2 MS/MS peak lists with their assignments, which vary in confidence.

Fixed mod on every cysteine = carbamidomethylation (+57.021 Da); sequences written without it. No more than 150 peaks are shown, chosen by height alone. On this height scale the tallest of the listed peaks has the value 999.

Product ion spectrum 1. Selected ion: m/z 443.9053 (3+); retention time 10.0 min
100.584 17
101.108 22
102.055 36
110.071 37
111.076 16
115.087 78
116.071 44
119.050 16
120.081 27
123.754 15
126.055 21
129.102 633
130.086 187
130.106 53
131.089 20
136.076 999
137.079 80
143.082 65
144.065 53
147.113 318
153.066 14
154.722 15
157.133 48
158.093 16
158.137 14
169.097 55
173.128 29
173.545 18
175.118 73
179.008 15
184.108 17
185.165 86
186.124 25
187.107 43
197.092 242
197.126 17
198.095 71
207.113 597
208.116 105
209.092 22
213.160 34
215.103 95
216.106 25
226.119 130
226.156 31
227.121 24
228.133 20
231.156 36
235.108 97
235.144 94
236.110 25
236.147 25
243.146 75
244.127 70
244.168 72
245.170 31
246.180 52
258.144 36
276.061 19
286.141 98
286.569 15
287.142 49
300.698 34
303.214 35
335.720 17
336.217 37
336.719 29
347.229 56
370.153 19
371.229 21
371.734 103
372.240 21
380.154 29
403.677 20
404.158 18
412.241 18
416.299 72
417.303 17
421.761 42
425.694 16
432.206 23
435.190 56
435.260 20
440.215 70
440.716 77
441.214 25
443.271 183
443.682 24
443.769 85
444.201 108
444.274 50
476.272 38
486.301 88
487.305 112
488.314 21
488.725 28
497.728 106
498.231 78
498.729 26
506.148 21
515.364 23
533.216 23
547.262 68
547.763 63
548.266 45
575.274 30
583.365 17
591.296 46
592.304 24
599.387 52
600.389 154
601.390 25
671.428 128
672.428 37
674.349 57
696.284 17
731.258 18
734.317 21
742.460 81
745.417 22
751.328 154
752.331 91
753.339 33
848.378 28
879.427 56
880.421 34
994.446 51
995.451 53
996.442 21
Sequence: KEIESQKGGEPK [0.25]
Peak assignments: 101.11 = a1 | 102.06 = imm. E | 129.10 = y1-H2O | 130.09 = y1-NH3 | 130.11 = y1-H2O isotope | 131.09 = y1-NH3 isotope | 147.11 = y1 | 187.11 = y3++ | 226.16 = y2-H2O | 244.13 = y5++ | 244.17 = y2 | 258.14 = b2 | 371.23 = b3

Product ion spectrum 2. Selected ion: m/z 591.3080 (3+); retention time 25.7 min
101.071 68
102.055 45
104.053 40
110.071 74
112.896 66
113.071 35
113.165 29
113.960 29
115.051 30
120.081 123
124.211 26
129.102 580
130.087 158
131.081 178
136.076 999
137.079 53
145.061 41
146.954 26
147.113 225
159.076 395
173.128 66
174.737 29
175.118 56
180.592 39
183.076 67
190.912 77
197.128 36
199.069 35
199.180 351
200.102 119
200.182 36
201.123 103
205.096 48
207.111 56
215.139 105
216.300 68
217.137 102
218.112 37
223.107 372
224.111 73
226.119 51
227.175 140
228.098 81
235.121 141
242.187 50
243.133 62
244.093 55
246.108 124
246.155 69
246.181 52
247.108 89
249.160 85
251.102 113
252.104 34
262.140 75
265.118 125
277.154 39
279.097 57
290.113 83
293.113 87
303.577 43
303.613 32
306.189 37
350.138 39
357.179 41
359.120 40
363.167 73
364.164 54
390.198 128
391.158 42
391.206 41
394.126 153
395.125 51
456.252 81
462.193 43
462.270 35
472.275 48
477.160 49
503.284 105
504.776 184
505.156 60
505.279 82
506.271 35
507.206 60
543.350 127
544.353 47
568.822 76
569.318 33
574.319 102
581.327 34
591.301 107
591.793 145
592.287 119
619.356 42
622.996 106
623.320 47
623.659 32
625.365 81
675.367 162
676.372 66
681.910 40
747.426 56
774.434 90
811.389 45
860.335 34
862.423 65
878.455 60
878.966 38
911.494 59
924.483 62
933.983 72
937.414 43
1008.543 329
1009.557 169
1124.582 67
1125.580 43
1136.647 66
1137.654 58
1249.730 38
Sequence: unknown

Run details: Protease used: trypsin. Acquired on Q Exactive HF with HCD.